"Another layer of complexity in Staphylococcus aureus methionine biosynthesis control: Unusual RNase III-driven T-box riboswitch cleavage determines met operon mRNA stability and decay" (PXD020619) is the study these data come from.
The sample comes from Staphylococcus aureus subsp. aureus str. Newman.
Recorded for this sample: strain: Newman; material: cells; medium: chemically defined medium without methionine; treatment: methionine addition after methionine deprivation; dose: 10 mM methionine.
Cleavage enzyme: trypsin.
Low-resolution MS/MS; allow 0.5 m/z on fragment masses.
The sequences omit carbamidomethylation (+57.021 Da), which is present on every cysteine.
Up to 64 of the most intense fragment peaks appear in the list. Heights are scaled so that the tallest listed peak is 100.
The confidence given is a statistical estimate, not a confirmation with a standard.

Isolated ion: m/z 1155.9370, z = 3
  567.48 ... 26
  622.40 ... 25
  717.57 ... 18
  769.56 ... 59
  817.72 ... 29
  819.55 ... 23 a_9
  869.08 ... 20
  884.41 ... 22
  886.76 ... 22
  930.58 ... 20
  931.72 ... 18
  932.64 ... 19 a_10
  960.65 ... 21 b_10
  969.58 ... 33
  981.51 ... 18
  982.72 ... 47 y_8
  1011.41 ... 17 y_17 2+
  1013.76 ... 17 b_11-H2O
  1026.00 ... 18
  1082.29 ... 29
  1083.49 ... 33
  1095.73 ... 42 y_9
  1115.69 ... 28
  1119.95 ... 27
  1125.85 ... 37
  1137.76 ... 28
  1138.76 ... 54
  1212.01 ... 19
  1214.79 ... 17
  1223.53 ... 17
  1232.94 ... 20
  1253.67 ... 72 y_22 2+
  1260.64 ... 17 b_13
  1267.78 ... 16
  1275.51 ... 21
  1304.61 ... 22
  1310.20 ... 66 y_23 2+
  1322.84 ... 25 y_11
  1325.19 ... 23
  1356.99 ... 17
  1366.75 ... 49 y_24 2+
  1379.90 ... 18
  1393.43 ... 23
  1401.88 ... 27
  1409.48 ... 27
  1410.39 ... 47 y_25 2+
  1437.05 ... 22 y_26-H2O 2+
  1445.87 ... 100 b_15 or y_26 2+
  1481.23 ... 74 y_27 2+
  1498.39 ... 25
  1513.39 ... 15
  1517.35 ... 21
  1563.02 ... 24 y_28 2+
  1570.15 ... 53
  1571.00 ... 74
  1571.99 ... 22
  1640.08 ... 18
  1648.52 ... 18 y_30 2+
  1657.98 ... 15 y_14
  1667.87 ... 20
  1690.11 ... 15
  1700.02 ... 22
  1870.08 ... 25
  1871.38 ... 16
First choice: VAGNYAASLLAQTNANK[Label:13C(6)15N(2)]LGYDQVLWLDGVEQK[Label:13C(6)15N(2)] (confidence 90%)
Mods: a heavy SILAC label on K17 and a heavy SILAC label on K32
Chemical formula: C142[13C]12H241N37[15N]4O49
Calculated mass: 3464.7911 Da
Precursor error: -0.6 ppm
Matched intensity: 38%
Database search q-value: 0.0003
Taxon: Staphylococcus aureus
Residues the ladder does not order: V1-A2, G3-N4, A11-T13, N14-A15, N16-L18, G19-D21, Q22-V23, W25-K32